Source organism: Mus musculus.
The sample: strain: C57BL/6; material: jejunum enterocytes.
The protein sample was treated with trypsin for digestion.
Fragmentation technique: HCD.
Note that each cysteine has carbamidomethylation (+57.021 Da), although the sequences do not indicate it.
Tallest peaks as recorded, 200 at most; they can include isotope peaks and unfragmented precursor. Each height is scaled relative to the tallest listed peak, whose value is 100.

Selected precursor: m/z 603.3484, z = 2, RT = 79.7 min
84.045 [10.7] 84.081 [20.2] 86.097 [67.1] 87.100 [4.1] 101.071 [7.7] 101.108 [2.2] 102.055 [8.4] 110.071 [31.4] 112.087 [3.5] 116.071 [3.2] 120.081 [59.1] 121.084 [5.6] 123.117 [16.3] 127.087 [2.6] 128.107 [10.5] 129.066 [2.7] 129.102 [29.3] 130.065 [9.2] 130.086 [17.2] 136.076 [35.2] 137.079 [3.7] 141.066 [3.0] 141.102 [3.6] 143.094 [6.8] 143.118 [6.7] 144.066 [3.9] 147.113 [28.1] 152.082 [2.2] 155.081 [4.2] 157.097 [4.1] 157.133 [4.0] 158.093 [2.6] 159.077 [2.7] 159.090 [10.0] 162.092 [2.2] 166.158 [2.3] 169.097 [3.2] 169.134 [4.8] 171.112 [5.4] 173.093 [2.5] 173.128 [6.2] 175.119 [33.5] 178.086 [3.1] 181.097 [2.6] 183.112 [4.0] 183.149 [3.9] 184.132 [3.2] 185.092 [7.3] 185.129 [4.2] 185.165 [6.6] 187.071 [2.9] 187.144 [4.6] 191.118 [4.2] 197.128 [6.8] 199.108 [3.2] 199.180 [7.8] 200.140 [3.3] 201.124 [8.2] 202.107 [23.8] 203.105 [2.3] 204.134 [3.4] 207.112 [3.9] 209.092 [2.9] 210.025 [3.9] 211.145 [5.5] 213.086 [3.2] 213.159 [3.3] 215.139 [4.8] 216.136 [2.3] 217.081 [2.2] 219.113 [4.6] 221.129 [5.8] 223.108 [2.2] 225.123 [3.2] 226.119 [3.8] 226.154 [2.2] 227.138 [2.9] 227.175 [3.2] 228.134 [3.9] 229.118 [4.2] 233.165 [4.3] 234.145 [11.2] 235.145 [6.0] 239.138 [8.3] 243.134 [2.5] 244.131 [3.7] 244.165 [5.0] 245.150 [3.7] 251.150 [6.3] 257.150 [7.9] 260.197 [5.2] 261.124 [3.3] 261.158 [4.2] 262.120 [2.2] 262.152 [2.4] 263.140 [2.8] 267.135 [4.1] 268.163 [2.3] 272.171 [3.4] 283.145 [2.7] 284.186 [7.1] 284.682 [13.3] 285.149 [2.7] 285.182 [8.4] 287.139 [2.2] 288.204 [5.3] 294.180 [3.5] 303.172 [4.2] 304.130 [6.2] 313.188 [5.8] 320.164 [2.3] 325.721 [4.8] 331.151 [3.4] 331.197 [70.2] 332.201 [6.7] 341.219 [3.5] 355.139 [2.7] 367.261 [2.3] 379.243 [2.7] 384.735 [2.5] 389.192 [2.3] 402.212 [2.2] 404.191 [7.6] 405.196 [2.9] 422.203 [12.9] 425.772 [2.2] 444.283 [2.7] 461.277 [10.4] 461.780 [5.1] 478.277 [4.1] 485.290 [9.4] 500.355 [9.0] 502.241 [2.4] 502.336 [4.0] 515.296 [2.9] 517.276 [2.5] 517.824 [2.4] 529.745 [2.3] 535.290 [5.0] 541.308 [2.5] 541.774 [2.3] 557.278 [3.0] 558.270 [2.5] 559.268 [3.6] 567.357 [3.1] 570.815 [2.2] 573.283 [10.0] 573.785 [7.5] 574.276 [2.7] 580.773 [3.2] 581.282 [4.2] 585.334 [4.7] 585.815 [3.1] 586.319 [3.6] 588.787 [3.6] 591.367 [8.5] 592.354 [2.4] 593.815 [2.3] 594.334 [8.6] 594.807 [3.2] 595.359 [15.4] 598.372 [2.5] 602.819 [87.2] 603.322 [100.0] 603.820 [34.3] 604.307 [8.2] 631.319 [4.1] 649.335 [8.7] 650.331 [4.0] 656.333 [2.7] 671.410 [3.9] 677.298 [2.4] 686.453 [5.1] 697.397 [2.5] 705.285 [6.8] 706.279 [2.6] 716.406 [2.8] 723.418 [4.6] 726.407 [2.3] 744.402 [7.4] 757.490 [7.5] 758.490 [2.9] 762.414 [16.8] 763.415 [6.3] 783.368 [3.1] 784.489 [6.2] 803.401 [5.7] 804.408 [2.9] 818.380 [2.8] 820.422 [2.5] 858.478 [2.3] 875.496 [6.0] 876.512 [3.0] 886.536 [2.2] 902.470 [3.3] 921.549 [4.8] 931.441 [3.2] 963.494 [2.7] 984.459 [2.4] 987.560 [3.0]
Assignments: 331.197 y3; 86.097 Imm-L/I; 110.071 Imm-H; 129.102 y1-H2O; 147.113 y1; 84.081 Imm-K-NH3; 130.086 y1-NH3; 762.414 b6; 422.203 b3; 234.145 y2; 84.045 Imm-E-H2O; 461.277 y8^2+; 649.335 b5; 594.334 precursor-H2O^2+; 102.055 Imm-E; 257.150 a2; 404.191 b3-H2O; 744.402 b6-H2O; 332.201 y3 isotope; 763.415 b6 isotope; 784.489 y7; 875.496 b7; 313.188 y3-H2O; 461.780 y8^2+ isotope; 535.290 b4; 921.549 y8; 478.277 LHIN internal; 631.319 b5-H2O; 267.135 b2-H2O; 87.100 Imm-L/I isotope; 144.066 a1; 671.410 y6; 341.219 INL internal; 405.196 b3-H2O isotope; 444.283 y4; 285.149 b2; 517.276 b4-H2O; 517.824 y9^2+; 858.478 b7-NH3; 216.136 y2-H2O; 101.108 Imm-K
Best candidate: (+42.01)-ELHINLIPSK
Certainty: more likely than not